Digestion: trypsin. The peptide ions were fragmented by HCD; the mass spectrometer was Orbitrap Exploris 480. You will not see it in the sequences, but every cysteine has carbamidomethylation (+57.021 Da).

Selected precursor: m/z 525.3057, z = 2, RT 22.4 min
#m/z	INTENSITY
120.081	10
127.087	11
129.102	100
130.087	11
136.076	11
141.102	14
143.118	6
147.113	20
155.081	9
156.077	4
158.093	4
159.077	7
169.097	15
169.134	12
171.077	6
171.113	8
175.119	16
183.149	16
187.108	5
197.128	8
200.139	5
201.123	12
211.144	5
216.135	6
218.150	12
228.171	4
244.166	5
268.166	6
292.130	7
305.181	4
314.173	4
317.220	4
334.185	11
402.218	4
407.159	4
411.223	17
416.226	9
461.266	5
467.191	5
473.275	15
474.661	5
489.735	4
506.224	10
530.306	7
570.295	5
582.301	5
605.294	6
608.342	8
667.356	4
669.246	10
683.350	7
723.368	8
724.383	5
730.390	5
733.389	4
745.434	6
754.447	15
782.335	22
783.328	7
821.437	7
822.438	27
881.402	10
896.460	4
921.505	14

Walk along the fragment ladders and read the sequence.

The precursor, m/z 525.3057 with charge state 2+, has neutral mass 1048.597 Da.

y fragments, read from the C-terminus, starting with one water and one proton (19.018):
y1 147.113: +128.095 = K
y2 218.150: +71.037 = A
y3 317.220: +99.070 = V
y5 608.342: +291.122 = a gap that fits Q + Y (order open)
y6 723.368: +115.026 = D
y7 822.438: +99.070 = V
y8 921.505: +99.067 = V
Difference between MH+ and the last y ion: 128.10 = K

Start at 1.007 (a proton) and follow the b series from the N-terminus:
b2 228.171: +227.164 = a gap that fits K + V (order open)
b? 733.389: +505.218 = residues not identified by this step
Whole peptide (MH+, less water) minus the last b ion: 298.20 = residues not identified by this step

Reading, N- to C-terminus: KVVD(291.122 Da)VAK (unresolved stretches are given as masses).

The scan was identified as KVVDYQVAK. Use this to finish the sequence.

Gap 291.122 -> YQ (291.122)
Peptide mass: 1048.592 Da (calculated).

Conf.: very strong, 99%
Labelled peaks: y1-18 at 129.102, y1-17 at 130.087, imm. Y at 136.076, y1 at 147.113, y2-18 at 200.139, y2-17 at 201.123, b2-17 at 211.144, y2 at 218.150, b2 at 228.171, int VVD at 314.173, y3 at 317.220, int DYQ at 407.159, int VDYQ at 506.224, y5 at 608.342, y6 at 723.368, b6 at 733.389, y7 at 822.438, y8 at 921.505